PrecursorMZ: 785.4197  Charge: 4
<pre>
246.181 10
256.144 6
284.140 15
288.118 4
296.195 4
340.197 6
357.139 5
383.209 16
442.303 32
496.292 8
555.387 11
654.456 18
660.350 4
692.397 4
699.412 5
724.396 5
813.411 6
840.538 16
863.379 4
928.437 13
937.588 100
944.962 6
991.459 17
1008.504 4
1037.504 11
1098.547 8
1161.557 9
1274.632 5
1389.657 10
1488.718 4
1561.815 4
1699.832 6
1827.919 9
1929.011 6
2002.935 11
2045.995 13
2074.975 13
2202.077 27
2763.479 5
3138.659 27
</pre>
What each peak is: 246.181 (y2), 442.303 (y4), 555.387 (y5), 654.456 (y6), 840.538 (y7), 937.588 (y8), 288.118 (b3), 813.411 (b8), 928.437 (b9), 1098.547 (b11), 944.962 (b18++), 2002.935 (b19), 1037.504 (b20++), 2202.077 (b21), 357.139 (b4-H2O), 3138.659 (p), 256.144 (int(PW-CO)), 284.140 (int(PW)), 296.195 (int(PVV)), 340.197 (int(PNK)), 383.209 (int(PWV)), 496.292 (int(PWVL))
Assignment: ADTSPNKVDLGIGAYRDDNAKPWVLPVVK - high, 90%
PTMs: none
Formula: C141H224N38O43
Precursor error: -0.4 ppm
Explained intensity: 74%
Cleavages seen: 13 of 28
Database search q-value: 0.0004
Neutral mass: 3137.650 Da
Residues whose order the peaks leave open: A1-T3, S4-V8, L10-G11, I12-D18, P26-V27, V28-K29

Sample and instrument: Organism: Verticillium dahliae JR2. Experimental condition: strain: JR2; material: mycelium; medium: potato dextrose medium; time: 72 h growth; extract: GFP-Trap affinity pull-down. The proteins had been digested by trypsin. MS instrument: Q Exactive HF. Where isotope peaks gave a fragment's charge, it was converted to its singly charged m/z.